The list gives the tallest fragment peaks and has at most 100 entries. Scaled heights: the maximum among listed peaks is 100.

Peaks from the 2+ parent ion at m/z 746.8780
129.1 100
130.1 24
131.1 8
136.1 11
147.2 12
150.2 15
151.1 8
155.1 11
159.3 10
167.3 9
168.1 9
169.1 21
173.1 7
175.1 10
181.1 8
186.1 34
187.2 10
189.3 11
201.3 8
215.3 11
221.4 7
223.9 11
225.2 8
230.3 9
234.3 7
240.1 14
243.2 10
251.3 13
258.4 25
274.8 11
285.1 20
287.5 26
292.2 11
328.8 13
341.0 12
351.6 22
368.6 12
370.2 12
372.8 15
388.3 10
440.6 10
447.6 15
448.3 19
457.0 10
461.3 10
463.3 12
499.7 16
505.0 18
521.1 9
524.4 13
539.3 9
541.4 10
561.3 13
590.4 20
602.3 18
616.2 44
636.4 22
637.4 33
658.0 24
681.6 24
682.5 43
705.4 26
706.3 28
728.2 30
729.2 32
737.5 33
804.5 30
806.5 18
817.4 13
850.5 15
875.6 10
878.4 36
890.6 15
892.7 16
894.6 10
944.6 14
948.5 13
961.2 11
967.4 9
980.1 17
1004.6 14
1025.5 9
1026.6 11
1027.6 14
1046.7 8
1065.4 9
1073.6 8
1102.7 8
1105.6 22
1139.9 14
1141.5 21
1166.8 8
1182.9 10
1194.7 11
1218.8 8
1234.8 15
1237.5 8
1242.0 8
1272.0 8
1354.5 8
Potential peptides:
1. KETSDGEKETIQK: 0.99
PTMs: none; Formula: C61H105N17O26; Theoretical neutral mass: 1491.7417 Da; Precursor mass error: -0.1 ppm; Explained intensity: 18%; Source protein: Liprin-beta-1 (PPFIBP1, Q86W92); Location: 472-484; Protein's organism: Homo sapiens; Residues the ladder does not order: K1-S4, E7-E9, I11-Q12
Assigned peaks:
- y1-H2O, 129.1
- precursor-H2O++, 737.5
- b7-H2O, 729.2
- b10, 1105.6
- b9, 1004.6
- b2-H2O, 240.1
- b5, 561.3
- y9++, 524.4
- y1, 147.2
- y3-H2O, 370.2
- y7, 875.6
- y3, 388.3
- a2, 230.3

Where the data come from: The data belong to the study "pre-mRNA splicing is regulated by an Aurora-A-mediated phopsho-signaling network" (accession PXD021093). Taxonomy: Homo sapiens. Conditions of this sample: strain: U2OS; material: whole cell extract; treatment: paclitaxel (mitotic arrest); dose: 1 µg/ml; time: 18 h; extract: anti-GFP affinity purification, on-bead digest. Cleaved with trypsin. Analysis was carried out on Orbitrap Fusion. MS2 resolution: low (0.5 m/z tolerance).